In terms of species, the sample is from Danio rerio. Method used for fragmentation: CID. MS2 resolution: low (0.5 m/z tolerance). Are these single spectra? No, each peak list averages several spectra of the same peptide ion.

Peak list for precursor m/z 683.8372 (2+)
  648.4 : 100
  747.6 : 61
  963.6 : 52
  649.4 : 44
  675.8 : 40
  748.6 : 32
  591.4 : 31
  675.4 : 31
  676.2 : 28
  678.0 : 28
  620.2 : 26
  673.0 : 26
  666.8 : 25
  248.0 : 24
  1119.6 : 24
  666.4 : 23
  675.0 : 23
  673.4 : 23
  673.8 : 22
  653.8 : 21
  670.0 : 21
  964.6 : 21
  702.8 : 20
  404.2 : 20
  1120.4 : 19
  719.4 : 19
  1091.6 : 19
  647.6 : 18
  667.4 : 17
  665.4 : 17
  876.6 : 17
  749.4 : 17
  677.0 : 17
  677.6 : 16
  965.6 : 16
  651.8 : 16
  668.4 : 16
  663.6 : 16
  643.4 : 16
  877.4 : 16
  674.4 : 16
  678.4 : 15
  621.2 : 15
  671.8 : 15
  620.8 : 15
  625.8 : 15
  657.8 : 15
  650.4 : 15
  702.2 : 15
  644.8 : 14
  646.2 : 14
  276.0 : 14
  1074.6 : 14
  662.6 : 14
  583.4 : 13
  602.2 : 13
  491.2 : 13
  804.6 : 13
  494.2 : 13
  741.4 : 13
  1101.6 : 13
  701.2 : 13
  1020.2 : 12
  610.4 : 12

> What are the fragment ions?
[(276.0, "b2"), (404.2, "b3"), (491.2, "b4"), (494.2, "y4"), (591.4, "y5"), (602.2, "b5-18"), (610.4, "y11^2"), (620.2, "b5"), (648.4, "y6"), (649.4, "y6 iso1"), (675.0, "precursor-18^2"), (675.8, "precursor-17^2"), (719.4, "b6"), (747.6, "y7"), (748.6, "y7 iso1"), (876.6, "y8"), (963.6, "y9"), (964.6, "y9 iso1"), (1074.6, "y10-17"), (1091.6, "y10"), (1101.6, "b10-18"), (1119.6, "b10"), (1120.4, "b10 iso1")]

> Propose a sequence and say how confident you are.
#1 M[Oxidation]QQSEVGPFVTK | 99%